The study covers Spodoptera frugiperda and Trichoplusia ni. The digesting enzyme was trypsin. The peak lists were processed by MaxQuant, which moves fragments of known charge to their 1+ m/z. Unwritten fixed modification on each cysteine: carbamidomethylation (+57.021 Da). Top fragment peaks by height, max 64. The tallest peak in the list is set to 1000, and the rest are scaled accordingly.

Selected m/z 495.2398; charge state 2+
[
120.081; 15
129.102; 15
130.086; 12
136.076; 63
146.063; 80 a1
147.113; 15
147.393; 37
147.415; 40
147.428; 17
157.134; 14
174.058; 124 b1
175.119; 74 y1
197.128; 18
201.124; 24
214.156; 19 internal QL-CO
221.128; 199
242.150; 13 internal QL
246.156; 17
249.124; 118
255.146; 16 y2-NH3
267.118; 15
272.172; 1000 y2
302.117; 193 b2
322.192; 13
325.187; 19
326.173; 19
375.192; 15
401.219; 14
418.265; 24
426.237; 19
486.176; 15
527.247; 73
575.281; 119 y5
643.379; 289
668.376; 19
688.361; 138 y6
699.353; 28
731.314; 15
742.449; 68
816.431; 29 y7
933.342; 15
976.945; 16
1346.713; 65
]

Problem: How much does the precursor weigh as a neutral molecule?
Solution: (m/z − 1.00728) × 2 = 988.465 Da.

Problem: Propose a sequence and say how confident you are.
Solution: [Acetyl]-MQLTSDPR
Match confidence: 99%
Next best: -

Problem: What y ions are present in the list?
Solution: y1, y2, y5, y6 and y7.